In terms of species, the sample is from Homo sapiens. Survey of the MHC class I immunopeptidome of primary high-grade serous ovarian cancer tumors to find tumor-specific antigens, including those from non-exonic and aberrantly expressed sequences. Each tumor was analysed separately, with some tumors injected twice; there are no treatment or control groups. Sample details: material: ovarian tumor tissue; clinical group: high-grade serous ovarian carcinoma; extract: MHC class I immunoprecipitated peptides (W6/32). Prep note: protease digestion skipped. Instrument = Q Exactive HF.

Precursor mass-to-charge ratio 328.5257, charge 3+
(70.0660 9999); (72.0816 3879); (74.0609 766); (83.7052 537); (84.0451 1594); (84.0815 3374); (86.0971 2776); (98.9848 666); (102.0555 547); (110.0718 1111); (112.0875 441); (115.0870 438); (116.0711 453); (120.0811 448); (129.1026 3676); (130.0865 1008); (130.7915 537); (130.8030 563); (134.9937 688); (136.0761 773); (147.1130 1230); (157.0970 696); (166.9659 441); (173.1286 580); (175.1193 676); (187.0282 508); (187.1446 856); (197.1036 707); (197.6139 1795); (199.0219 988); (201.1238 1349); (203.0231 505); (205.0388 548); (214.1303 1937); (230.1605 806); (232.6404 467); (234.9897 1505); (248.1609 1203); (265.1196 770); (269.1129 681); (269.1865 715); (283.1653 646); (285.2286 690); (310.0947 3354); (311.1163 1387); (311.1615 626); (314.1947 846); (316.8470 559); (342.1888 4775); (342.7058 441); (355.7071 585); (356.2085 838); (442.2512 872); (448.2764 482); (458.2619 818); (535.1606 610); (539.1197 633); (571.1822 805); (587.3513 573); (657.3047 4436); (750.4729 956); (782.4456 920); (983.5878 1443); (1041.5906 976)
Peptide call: GRQPPTVTK
How sure: very strong, 99%
Also possible: none
Mods: none | Calculated mass: 982.5560 Da | Mass error: -0.7 ppm | Share of listed intensity explained: 45% | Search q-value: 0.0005 | Neutral mass: 982.555 Da | Order not shown by the fragments: G1-R2, T6-V7
Fragment assignments:
immonium P 70.0660
immonium V 72.0816
y1(2+) 74.0609
immonium Q-NH3 84.0451
immonium K-NH3 84.0815
immonium R-NH3 112.0875
y2-NH3(2+) 116.0711
y1-H2O 129.1026
y1-NH3 130.0865
y1 147.1130
b2-NH3 197.1036
b2 214.1303
y2 248.1609
a3 314.1947
b3 342.1888
y4 448.2764